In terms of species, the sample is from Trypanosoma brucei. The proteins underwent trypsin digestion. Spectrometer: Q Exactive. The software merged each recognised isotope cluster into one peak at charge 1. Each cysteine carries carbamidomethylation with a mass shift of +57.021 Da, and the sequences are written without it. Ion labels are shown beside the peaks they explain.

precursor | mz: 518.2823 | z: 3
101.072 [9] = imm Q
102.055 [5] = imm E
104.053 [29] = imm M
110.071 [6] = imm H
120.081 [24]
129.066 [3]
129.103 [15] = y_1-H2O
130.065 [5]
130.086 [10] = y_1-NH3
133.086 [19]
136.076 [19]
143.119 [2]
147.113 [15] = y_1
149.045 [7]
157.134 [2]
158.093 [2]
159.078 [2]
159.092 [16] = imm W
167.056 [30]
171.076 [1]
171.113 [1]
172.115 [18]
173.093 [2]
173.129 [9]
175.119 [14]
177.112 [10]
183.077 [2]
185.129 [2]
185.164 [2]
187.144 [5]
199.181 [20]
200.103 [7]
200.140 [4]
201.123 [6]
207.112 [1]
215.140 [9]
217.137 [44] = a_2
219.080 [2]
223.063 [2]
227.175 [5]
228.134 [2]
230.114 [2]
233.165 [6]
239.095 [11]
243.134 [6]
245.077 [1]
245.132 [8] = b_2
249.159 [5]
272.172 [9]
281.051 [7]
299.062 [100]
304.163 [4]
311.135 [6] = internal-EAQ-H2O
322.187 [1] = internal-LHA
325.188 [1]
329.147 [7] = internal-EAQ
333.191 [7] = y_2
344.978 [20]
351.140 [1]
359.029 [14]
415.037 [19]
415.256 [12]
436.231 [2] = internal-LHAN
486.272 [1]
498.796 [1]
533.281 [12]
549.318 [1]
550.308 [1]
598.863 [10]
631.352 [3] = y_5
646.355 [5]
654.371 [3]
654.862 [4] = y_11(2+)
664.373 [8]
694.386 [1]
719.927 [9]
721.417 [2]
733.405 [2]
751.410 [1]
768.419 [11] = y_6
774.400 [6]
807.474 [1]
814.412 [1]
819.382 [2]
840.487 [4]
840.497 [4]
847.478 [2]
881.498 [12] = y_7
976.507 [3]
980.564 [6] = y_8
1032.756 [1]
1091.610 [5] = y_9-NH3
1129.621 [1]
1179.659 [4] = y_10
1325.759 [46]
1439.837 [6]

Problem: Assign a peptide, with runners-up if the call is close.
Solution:
#1 MLEAQVLHANLWK, 0.99

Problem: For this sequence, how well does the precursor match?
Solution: The m/z should be 518.2817 in theory, so the error is +1.2 ppm.